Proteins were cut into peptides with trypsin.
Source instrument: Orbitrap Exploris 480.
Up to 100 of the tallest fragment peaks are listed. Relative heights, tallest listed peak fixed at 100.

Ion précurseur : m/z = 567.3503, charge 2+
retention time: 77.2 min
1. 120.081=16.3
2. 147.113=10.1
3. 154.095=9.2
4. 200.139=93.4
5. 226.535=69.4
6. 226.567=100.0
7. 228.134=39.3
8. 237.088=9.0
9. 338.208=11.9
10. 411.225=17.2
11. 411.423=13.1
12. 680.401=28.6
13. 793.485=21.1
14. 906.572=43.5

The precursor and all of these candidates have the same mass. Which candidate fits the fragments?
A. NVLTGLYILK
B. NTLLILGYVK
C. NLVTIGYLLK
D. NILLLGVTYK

D, peptide NILLLGVTYK.

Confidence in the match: firm
Assignments: 147.113 y1; 200.139 a2; 228.134 b2; 411.225 y3; 680.401 y6; 793.485 y7; 906.572 y8